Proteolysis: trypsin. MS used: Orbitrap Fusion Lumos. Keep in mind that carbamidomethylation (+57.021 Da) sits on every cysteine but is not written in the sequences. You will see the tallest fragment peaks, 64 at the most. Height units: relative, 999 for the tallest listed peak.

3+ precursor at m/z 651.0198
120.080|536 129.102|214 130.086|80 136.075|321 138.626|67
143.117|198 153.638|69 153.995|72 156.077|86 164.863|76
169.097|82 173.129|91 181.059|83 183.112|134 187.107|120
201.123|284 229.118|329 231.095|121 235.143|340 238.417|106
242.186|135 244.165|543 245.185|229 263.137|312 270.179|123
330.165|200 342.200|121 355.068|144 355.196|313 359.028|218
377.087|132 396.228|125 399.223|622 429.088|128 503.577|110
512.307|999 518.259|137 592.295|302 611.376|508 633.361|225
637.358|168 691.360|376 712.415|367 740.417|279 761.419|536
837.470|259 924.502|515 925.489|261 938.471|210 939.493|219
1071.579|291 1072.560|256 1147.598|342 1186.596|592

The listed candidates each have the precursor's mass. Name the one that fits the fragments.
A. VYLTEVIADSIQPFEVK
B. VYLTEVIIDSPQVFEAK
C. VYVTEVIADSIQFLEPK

Candidate C. Series b and y, matched ions: 1 for A, 1 for B and 8 for C.

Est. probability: 99%
Peak assignments:
120.080,imm(F)
129.102,y_1-H2O
130.086,y_1-NH3
136.075,imm(Y)
187.107,y_3 2+
235.143,a_2
244.165,y_2
263.137,b_2
330.165,internal VTE
342.200,internal EVI
355.196,y_3-H2O
399.223,internal VIAD
518.259,internal QFLE
592.295,b_5
633.361,y_5
691.360,b_6
761.419,y_6
1147.598,y_10